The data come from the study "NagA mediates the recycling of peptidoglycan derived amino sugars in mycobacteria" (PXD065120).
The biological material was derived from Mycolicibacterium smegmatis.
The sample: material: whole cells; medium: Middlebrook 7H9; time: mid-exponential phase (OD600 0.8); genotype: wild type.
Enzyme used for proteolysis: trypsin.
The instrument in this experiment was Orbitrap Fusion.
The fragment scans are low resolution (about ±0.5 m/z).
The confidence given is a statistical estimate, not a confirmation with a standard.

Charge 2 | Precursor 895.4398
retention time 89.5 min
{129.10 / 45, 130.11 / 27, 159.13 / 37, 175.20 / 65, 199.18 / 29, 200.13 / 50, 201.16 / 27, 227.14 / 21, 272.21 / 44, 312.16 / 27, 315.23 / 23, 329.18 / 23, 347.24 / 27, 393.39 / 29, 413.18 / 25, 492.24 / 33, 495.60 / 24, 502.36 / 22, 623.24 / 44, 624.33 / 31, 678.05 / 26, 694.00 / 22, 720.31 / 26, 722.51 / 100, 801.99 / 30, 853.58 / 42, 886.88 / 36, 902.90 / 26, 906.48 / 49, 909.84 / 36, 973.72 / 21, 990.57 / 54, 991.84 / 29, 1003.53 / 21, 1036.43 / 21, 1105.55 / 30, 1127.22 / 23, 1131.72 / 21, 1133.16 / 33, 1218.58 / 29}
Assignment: LSEQNLDHMVMGIFR
Probability: 0.99
Lower-ranked matches: n/a
Modifications: none; Elemental formula: C77H124N22O23S2; Precursor mass error: -0.0 ppm; Cleavages seen: 8 of 14; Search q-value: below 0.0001; Precursor neutral mass: 1788.865 Da; Order taken from the database: L1-N5, G12-F14
Fragment annotation: 175.20 -> y1, 312.16 -> b3-18, 492.24 -> y4, 623.24 -> y5, 722.51 -> y6, 853.58 -> y7, 886.88 -> precursor-18^2, 990.57 -> y8, 1105.55 -> y9, 1218.58 -> y10